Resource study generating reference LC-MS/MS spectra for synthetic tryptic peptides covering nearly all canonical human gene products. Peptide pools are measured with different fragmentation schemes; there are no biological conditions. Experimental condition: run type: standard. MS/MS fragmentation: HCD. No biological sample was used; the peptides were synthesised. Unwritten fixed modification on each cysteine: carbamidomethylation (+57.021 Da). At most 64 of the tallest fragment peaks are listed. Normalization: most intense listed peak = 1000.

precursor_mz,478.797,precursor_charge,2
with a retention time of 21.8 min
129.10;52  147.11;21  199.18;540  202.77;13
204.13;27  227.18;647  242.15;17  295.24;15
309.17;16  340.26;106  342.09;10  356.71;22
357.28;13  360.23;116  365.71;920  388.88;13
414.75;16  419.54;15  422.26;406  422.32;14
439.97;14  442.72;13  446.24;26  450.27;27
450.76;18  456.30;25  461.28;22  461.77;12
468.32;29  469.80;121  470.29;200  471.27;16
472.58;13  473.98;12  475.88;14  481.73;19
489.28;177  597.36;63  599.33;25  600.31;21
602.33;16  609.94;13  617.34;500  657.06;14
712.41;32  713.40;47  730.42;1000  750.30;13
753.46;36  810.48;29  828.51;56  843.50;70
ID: LLLQERGK, 99%
Mods: none
Matched intensity: 92%
Cleavages seen: 7 of 7
Precursor neutral mass: 955.579 Da
Residues the ladder does not order: none
Fragment assignments:
147.11 y1 +K
204.13 y2 +G
360.23 y3 +R
489.28 y4 +E
617.34 y5 +Q
309.17 y5++
730.42 y6 +L
365.71 y6++
843.50 y7 +L
422.26 y7++
227.18 b2 +LL
340.26 b3 +L
468.32 b4 +Q
597.36 b5 +E
753.46 b6 +R
810.48 b7 +G
129.10 y1-H2O
599.33 y5-H2O
600.31 y5-NH3
712.41 y6-H2O
713.40 y6-NH3
356.71 y6-H2O++
199.18 a2
469.80 precursor-H2O++
470.29 precursor-NH3++
242.15 int(LQ)